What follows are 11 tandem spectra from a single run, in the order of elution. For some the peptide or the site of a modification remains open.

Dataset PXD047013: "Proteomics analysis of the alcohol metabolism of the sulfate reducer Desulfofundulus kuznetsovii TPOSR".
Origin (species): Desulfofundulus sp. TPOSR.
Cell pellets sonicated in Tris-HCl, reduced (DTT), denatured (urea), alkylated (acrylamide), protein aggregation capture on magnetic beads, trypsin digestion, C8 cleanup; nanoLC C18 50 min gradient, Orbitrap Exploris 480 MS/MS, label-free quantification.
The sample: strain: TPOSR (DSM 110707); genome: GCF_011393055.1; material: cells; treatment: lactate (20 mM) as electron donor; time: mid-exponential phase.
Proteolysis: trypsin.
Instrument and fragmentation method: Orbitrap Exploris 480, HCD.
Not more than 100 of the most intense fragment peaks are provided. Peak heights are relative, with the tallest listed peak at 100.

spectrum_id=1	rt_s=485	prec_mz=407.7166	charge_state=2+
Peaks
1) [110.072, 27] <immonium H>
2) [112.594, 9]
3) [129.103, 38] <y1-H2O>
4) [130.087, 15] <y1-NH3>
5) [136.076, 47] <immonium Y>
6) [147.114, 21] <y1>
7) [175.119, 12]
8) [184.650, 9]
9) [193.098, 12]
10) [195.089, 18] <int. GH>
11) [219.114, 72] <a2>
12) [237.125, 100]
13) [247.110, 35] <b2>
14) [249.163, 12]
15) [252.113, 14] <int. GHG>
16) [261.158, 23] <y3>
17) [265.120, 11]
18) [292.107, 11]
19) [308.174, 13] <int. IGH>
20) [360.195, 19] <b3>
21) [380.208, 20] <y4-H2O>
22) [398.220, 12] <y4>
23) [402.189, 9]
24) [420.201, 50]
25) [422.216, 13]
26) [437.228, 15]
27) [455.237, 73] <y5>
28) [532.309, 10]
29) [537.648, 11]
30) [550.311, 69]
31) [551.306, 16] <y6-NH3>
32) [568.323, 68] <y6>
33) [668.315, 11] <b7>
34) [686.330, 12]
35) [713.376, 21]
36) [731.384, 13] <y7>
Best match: T(-h2o)YIGHGGK
Estimated probability: 85%
Close rivals: none of these, 15%
Precursor neutral mass: 813.419 Da | Stretches of unproven order: none

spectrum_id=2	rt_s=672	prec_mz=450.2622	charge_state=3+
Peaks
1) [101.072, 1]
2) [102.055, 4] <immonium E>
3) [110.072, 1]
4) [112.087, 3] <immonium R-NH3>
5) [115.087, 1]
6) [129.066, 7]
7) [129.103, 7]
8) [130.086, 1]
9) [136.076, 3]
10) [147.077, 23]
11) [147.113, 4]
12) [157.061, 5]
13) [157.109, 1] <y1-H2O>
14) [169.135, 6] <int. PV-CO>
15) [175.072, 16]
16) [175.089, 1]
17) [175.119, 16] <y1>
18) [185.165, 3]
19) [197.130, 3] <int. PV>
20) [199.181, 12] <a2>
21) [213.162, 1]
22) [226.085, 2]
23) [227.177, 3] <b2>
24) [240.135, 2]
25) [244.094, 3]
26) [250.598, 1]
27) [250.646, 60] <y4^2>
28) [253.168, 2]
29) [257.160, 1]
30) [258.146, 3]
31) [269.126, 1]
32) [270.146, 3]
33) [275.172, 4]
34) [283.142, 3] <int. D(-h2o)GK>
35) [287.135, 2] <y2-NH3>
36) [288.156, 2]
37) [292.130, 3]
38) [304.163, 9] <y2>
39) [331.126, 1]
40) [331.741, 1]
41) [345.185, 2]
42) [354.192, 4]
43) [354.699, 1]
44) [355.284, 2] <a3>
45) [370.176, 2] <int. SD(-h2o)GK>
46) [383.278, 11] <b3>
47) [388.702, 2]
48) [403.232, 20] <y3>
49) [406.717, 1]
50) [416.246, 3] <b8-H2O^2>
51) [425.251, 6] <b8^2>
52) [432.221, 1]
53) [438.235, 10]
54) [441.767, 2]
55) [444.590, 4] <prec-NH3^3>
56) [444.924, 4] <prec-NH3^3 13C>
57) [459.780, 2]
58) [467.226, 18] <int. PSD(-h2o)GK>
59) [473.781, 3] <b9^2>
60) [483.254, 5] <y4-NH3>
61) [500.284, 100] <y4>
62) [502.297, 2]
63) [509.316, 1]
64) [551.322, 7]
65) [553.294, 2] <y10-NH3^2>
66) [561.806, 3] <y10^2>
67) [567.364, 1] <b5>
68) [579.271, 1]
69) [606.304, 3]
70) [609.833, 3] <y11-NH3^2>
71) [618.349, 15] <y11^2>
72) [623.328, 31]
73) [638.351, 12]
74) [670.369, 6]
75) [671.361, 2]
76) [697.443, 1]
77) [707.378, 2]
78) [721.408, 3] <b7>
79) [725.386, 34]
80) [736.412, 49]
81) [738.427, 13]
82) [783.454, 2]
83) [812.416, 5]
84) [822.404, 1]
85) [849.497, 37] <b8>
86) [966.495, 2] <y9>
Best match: ILRPSD(-h2o)GKPVER
Estimated probability: 80%
Close rivals: ILRPS(-h2o)DGKPVER, 10%; none of these, 10%
Localization is not certain.
Precursor neutral mass: 1347.765 Da

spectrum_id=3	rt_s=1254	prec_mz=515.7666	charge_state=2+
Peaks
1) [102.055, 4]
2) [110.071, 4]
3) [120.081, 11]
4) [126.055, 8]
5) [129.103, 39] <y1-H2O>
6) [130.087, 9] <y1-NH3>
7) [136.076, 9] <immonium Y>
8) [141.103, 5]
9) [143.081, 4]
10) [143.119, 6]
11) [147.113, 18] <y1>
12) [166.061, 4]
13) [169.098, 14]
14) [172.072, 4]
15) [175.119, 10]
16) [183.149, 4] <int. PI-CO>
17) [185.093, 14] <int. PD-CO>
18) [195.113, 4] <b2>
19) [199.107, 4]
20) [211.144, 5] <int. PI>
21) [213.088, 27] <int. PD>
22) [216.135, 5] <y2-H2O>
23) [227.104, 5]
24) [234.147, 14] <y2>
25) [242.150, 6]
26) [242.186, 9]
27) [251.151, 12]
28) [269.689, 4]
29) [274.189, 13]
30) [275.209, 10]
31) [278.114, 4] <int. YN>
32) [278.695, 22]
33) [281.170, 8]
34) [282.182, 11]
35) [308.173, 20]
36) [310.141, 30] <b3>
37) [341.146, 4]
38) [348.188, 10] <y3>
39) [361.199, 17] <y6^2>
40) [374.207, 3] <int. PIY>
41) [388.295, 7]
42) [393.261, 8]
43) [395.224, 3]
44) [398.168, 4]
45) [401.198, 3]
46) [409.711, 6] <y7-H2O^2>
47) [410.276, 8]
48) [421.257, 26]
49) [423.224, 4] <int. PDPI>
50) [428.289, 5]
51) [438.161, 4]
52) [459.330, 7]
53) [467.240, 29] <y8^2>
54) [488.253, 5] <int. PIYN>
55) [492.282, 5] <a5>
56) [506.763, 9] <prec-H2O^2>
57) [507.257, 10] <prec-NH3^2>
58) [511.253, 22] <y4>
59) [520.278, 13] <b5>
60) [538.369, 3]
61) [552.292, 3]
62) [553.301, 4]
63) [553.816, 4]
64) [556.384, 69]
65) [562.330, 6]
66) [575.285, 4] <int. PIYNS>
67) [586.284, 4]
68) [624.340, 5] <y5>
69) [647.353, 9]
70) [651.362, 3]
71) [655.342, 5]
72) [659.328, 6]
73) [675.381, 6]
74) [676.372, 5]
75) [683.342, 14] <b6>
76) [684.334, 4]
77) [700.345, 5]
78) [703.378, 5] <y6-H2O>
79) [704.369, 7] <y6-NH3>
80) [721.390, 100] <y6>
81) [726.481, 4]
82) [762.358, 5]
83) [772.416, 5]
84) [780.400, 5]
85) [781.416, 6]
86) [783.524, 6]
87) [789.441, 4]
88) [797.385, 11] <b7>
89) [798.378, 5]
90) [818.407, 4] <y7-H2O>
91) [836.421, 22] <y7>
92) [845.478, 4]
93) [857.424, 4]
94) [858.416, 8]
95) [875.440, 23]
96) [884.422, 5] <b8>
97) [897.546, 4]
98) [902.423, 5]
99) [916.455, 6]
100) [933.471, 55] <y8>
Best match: PPDPIYNSK
Estimated probability: 99%
Precursor neutral mass: 1029.519 Da | Stretches of unproven order: none

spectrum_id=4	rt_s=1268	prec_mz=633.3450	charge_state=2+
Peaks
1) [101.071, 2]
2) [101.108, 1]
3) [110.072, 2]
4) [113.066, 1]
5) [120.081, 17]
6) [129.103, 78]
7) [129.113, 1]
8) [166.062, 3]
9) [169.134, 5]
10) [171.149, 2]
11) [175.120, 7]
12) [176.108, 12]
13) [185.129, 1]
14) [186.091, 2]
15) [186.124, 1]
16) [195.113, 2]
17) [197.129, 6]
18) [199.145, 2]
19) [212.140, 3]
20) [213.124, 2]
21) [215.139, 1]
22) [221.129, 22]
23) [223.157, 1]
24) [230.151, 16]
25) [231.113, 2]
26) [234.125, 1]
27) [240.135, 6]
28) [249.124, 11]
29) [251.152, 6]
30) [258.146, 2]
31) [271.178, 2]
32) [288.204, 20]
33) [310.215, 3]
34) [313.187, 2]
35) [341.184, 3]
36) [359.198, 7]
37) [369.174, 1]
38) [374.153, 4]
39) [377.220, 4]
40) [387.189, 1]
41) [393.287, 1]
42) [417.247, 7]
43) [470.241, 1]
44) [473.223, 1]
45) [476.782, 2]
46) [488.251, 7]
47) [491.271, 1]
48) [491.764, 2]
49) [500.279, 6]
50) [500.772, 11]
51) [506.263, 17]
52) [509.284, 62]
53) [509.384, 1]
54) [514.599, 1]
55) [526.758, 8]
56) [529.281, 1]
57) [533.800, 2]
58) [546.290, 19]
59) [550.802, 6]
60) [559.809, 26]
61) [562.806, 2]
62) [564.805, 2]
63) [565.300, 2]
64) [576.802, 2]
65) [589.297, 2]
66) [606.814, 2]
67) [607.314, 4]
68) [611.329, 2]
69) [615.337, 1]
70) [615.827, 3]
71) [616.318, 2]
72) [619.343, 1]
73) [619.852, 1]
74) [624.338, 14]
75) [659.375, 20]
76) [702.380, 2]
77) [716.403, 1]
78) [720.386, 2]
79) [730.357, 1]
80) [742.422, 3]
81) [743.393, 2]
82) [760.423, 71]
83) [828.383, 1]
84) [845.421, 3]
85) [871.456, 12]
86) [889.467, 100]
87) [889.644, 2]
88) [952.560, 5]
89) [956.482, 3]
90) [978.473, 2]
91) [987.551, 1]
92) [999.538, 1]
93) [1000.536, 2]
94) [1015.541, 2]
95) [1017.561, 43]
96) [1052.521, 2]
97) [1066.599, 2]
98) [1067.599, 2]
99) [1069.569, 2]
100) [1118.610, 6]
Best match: unassigned
Precursor neutral mass: 1264.675 Da

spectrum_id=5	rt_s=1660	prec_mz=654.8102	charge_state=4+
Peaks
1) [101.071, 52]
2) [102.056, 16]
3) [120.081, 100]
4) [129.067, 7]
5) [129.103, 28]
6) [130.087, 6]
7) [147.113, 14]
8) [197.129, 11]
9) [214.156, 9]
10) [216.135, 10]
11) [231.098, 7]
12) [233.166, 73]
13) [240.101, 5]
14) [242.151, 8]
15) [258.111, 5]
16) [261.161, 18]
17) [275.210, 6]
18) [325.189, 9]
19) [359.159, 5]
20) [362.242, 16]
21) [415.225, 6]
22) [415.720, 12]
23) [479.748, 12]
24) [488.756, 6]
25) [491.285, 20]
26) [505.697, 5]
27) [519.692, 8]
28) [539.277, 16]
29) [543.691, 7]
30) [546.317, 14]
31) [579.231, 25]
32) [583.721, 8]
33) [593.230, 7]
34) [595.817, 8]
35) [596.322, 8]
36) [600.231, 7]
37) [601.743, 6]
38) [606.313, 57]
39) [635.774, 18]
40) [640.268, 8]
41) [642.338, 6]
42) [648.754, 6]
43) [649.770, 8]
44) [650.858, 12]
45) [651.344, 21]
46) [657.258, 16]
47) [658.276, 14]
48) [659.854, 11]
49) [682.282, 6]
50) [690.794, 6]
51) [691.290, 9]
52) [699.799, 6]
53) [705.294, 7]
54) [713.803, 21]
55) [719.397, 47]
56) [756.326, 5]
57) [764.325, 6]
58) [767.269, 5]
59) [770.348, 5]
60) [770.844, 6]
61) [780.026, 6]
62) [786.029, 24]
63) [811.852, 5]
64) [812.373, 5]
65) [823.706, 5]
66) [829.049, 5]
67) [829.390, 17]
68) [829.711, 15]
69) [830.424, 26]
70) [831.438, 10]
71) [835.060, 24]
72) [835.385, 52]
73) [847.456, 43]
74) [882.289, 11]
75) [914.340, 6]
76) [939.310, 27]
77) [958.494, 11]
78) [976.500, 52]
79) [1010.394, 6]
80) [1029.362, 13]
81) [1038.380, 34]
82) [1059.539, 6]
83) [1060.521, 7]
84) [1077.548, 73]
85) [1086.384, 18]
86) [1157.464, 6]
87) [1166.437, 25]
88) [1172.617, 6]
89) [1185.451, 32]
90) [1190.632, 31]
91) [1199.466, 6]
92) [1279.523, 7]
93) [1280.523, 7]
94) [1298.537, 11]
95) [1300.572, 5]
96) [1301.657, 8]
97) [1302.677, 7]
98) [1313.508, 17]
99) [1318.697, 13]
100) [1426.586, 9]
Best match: no confident match
Precursor neutral mass: 2615.212 Da

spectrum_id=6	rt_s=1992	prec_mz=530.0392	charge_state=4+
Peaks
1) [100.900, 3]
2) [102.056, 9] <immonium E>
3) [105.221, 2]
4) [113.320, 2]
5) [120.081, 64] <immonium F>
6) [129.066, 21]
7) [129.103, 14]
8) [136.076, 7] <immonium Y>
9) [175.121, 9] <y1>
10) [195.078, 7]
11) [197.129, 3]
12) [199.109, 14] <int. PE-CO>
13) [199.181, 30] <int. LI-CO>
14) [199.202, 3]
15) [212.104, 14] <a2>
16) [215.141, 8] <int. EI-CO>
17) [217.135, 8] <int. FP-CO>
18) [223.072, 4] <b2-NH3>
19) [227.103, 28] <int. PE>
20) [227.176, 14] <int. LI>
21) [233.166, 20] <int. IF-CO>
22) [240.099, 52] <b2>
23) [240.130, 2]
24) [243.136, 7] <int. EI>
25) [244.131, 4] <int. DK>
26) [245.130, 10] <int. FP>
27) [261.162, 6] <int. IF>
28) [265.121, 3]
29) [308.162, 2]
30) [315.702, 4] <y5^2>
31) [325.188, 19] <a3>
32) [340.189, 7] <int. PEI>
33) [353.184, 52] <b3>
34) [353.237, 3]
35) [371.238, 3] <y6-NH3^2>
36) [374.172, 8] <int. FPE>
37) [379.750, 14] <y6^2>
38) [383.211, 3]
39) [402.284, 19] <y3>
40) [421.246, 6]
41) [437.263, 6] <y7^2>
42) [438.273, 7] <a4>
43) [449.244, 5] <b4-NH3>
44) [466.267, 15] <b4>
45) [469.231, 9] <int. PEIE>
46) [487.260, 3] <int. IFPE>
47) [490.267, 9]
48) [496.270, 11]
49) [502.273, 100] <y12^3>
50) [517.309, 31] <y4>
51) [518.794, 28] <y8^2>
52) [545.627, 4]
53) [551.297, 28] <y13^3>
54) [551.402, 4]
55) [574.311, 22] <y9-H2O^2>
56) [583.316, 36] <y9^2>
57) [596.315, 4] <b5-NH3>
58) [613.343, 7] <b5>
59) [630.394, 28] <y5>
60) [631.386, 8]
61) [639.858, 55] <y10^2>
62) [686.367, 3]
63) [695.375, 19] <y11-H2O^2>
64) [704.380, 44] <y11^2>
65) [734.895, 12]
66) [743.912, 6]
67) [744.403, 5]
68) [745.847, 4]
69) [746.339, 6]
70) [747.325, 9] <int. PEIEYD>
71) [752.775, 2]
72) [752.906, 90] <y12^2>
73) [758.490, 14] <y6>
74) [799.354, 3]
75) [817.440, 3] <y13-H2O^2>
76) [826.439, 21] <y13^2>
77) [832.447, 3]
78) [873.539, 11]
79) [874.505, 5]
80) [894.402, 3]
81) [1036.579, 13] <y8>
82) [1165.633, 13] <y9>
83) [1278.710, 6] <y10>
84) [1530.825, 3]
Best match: (pyro)-EQLIFPEIEYDKIDKVR
Estimated probability: 75%
Close rivals: none of these, 25%
Precursor neutral mass: 2116.128 Da

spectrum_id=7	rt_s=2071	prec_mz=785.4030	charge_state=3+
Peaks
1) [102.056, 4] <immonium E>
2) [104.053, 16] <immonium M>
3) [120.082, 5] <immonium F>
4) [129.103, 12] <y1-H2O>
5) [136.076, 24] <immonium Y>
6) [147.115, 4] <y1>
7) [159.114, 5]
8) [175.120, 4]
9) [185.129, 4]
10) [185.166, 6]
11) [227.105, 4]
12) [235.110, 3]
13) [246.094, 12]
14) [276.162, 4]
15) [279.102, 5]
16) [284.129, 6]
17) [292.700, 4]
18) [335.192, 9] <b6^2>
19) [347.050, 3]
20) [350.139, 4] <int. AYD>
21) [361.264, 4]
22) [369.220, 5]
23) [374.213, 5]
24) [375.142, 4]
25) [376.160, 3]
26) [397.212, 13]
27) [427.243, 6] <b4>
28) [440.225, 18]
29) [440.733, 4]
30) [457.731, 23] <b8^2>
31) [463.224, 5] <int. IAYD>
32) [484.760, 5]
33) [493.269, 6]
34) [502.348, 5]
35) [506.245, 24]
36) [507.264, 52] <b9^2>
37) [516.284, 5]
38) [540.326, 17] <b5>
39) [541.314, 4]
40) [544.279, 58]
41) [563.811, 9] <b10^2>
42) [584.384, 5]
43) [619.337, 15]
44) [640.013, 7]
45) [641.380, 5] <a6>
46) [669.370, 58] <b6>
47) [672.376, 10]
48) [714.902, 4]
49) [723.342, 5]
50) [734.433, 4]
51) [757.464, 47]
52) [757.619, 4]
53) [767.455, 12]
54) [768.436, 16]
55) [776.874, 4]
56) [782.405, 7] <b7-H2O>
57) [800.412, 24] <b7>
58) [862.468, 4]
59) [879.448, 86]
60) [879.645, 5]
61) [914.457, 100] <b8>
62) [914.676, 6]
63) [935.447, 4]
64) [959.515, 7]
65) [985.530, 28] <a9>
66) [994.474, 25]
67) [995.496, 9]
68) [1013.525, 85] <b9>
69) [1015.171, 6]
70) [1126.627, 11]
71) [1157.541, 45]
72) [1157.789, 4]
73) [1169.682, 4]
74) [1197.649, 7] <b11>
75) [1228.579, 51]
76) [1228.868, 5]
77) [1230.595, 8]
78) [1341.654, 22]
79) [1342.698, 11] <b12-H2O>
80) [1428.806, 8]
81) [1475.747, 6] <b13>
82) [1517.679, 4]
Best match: RAQALEMNVIAYDPFINEEK at M+3
Estimated probability: 98%
Precursor neutral mass: 2353.187 Da (M+3 peak) | Stretches of unproven order: R1-A4, Y12-D13, P14-E19

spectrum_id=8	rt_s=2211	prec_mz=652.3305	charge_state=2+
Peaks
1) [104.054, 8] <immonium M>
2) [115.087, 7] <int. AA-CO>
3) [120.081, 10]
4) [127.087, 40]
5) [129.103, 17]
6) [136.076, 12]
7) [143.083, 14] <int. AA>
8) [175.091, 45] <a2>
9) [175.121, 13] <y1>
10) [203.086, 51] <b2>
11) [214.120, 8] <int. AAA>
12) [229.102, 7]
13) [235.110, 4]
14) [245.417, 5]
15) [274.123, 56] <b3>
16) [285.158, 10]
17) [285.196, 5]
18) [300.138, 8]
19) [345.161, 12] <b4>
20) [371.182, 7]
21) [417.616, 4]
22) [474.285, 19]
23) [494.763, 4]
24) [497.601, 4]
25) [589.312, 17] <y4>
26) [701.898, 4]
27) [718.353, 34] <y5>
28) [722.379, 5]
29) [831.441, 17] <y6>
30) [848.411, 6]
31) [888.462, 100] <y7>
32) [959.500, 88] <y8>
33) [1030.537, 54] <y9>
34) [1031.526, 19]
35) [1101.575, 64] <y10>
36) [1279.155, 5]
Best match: AMAAAGLED(me)WVR
Estimated probability: 80%
Close rivals: none of these, 20%
Precursor neutral mass: 1302.646 Da

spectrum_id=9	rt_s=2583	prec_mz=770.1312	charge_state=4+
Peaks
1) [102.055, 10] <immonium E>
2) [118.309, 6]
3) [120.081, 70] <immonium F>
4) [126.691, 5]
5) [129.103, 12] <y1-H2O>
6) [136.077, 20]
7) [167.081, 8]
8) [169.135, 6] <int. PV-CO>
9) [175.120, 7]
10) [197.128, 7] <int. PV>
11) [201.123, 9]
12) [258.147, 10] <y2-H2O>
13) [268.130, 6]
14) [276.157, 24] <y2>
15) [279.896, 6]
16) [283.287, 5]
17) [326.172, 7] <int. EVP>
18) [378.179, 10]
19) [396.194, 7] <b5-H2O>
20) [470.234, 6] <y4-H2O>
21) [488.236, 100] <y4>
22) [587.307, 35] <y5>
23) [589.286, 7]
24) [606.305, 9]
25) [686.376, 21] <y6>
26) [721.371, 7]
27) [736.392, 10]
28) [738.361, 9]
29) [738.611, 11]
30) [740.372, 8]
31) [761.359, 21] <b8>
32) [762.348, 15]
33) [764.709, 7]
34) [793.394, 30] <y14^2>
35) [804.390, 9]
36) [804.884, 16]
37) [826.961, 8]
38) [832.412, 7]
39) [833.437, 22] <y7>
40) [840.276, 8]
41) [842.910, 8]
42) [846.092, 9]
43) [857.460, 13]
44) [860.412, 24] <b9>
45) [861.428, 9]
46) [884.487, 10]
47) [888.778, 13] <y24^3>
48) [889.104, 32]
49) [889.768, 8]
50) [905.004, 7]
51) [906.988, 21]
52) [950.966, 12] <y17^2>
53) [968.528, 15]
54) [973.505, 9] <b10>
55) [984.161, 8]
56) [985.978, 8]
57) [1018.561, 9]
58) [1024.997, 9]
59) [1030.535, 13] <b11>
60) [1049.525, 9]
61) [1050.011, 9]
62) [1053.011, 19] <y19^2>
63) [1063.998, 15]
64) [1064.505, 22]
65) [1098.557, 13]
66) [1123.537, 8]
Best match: AGPSTPVEVLGFSEVPHAGDQFFVVPDEK and a sodium ion in place of a proton (+21.982 Da), position not fixed by the fragments
Estimated probability: 40%
Close rivals: none of these, 60%
Precursor neutral mass: 3076.496 Da

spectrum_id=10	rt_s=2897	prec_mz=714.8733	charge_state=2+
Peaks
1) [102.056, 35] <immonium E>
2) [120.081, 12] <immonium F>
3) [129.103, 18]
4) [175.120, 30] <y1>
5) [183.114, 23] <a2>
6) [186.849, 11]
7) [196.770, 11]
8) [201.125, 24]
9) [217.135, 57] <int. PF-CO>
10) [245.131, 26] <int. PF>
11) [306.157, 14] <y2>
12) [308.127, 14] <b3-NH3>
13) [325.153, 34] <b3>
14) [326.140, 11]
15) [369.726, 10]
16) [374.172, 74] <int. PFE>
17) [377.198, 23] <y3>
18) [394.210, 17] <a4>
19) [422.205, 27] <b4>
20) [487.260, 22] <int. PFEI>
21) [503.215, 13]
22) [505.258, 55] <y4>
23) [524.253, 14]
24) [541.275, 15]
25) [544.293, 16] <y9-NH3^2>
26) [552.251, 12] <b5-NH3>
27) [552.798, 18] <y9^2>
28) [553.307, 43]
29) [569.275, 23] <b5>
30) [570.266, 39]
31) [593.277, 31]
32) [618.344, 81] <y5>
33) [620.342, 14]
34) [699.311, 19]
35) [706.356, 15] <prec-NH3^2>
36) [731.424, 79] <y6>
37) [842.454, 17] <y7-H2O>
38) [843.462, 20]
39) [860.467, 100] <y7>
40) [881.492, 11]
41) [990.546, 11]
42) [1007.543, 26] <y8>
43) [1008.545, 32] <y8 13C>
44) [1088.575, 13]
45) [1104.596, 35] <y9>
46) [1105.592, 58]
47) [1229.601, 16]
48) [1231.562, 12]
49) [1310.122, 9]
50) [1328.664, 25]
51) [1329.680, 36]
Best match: (pyro)-EVNPFEIIQAMR
Estimated probability: 75%
Close rivals: none of these, 25%
Precursor neutral mass: 1427.732 Da

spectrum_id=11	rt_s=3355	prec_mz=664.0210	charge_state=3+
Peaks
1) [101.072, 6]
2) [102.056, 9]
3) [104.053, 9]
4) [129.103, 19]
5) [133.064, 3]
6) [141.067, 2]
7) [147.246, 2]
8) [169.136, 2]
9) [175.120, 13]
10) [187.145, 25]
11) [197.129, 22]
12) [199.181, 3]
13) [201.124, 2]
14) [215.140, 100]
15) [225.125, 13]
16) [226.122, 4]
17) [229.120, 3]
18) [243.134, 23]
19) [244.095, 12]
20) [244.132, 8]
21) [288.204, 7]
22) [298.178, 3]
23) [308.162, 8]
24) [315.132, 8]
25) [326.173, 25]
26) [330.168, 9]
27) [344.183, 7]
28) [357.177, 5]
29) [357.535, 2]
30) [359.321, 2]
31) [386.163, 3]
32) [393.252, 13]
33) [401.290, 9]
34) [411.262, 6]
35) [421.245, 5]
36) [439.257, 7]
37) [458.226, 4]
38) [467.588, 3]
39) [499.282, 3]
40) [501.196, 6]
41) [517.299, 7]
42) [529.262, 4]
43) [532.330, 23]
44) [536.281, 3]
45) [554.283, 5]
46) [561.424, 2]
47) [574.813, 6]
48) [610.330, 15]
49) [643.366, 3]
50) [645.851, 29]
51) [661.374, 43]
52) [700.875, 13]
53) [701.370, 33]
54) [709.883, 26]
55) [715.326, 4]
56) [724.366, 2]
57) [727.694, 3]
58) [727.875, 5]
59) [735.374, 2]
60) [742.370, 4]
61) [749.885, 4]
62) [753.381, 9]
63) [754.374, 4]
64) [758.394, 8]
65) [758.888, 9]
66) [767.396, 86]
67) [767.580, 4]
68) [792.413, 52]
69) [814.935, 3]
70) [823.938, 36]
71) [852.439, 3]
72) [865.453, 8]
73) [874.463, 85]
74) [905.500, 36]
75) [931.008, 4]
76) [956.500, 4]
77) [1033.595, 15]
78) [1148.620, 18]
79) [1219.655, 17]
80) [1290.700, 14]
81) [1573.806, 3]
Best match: unknown
Precursor neutral mass: 1989.041 Da